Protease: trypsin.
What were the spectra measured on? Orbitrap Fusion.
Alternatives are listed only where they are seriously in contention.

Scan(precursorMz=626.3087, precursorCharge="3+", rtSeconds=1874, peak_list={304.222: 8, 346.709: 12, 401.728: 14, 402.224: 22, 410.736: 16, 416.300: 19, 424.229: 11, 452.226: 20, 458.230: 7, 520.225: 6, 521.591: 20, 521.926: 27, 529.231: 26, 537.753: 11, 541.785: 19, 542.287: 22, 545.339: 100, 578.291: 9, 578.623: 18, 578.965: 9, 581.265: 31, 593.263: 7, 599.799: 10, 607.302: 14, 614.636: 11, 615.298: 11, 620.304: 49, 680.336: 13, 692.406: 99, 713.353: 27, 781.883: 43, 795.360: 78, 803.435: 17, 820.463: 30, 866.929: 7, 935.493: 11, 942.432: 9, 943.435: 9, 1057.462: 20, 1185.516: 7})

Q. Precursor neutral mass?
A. Multiplying (m/z − 1.00728) by 3 gives a neutral mass of 1875.904 Da.

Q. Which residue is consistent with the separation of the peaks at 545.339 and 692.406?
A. The peaks are 147.067 apart, matching phenylalanine (F) with residue mass 147.068.

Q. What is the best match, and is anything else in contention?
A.
1. GSGLHEVDFDQFEIKR (99%)

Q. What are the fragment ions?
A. y4 at 545.339; y5 at 692.406; b8 at 795.360; p-H2O+++ at 620.304; y12++ at 781.883; b6 at 581.265; y6 at 820.463; y11++ at 713.353; b10++ at 529.231; y6-NH3++ at 402.224; y8++ M+1 at 542.287; b5 at 452.226; b10 at 1057.462; y8++ at 541.785; y3 at 416.300; y14+++ M+1 at 578.623; y6-NH3 at 803.435; y6++ at 410.736; y15+++ at 607.302; y6-H2O++ at 401.728; b7 at 680.336; y5++ at 346.709; y7 at 935.493; a5 at 424.229; y14+++ at 578.291; b9 M+1 at 943.435; b9 at 942.432; y14++ at 866.929; b11 at 1185.516; b11++ at 593.263; b10-H2O++ at 520.225